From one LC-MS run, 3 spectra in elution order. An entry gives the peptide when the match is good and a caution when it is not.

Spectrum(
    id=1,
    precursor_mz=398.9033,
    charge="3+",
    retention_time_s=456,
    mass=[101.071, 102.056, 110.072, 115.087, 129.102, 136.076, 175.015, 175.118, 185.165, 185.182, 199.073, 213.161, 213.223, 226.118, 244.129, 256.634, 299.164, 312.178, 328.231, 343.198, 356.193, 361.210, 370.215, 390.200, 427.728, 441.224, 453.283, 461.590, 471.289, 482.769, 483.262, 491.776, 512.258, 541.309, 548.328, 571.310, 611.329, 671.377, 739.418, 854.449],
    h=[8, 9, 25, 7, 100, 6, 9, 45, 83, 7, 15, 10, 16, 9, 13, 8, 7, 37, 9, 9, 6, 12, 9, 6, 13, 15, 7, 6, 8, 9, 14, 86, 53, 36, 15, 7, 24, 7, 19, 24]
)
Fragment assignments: none made
Sequence: none found

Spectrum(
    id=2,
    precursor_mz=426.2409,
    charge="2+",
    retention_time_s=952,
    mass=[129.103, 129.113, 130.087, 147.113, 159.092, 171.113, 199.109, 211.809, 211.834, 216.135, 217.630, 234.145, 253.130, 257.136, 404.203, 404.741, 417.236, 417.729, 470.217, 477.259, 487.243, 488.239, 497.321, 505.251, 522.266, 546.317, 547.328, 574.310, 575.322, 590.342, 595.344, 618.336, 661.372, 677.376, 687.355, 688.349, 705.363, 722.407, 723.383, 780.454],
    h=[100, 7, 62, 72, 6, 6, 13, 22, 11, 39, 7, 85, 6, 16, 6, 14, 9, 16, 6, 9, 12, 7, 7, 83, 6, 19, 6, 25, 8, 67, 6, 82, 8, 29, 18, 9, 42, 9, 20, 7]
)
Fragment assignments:
147.11  y1 +K
234.15  y2 +S
595.34  y5 +FTI
257.14  b2 +(carb)-GR
404.20  b3 +F
505.25  b4 +T
253.13  b4^2
618.34  b5 +I
705.36  b6 +S
129.10  y1-H2O
130.09  y1-NH3
216.14  y2-H2O
487.24  b4-H2O
687.36  b6-H2O
688.35  b6-NH3
477.26  a4
590.34  a5
677.38  a6
417.24  p-H2O^2
417.73  p-NH3^2
129.11  Imm-R
Sequence: (carb)-GRFTISK
Probability correct: 85%
Could also be: none
Theoretical neutral mass: 850.4661 Da

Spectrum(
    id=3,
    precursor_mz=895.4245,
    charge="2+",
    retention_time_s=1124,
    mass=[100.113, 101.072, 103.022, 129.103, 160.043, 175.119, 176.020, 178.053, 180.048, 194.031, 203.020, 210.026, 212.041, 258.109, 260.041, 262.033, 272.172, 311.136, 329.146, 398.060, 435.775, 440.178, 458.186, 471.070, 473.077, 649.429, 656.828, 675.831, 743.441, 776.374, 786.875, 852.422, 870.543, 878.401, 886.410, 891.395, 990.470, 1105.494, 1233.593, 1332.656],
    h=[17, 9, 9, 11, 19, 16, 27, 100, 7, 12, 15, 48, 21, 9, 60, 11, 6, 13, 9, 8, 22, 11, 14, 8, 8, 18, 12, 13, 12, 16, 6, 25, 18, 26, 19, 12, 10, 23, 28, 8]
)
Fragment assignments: none made
Sequence: unassigned

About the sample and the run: The biological source of the sample is Homo sapiens. The sample: treatment: anti-DDX4 immunoprecipitation; extract: immunoprecipitate. Proteolytic enzyme: trypsin. Spectra from LTQ Orbitrap Elite, fragmentation method HCD.